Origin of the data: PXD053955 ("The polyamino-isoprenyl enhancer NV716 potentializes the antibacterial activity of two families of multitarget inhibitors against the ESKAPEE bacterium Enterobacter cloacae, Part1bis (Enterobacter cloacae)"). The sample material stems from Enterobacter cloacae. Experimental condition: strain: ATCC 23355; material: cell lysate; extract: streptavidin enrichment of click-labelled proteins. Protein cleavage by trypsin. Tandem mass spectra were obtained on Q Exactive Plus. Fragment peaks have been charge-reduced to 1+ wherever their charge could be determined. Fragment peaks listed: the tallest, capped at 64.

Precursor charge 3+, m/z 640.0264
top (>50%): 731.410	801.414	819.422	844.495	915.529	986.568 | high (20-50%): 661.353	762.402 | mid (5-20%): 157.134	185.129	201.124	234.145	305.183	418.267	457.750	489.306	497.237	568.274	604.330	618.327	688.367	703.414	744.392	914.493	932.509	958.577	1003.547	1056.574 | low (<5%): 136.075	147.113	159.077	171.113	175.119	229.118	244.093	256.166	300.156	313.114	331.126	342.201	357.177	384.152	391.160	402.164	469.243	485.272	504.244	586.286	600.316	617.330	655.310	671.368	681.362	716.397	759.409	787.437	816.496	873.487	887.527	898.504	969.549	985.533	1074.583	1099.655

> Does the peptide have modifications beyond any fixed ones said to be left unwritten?
No, none.

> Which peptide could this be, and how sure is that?
KVFQDILAALGTGDALASK (near certain, 99%)

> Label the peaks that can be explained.
819.422 = y9 | 986.568 = b9 | 915.529 = b8 | 731.410 = b6 | 844.495 = b7 | 801.414 = y9-H2O | 661.353 = y7 | 762.402 = y8 | 305.183 = y3 | 618.327 = b5 | 932.509 = y10 | 489.306 = y5 | 703.414 = a6 | 234.145 = y2 | 418.267 = y4 | 604.330 = y6 | 914.493 = y10-H2O | 1003.547 = y11 | 457.750 = y10-H2O²⁺ | 157.134 = int. LA-CO | 201.124 = y4-NH3²⁺ | 185.129 = int. LA | 744.392 = y8-H2O | 1056.574 = y12-H2O | 958.577 = a9 | 147.113 = y1 | 391.160 = int. FQD | 985.533 = y11-H2O | 504.244 = int. FQDI | 244.093 = int. QD | 969.549 = b9-NH3 | 1074.583 = y12 | 357.177 = int. QDI | 898.504 = b8-NH3 | 159.077 = int. GT | 256.166 = int. LAA | 887.527 = a8 | 229.118 = int. DI | 342.201 = int. DIL | 1099.655 = b10 | 816.496 = a7 | 171.113 = int. LG | 331.126 = int. GTGD | 600.316 = b5-H2O | 300.156 = int. DAL

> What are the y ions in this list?
y1, y2, y3, y4, y5, y6, y7, y8, y9, y10, y11 and y12.

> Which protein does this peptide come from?
Co-chaperone YbbN (HWQ14_21985, A0A7H8UN95), residues 256 to 274.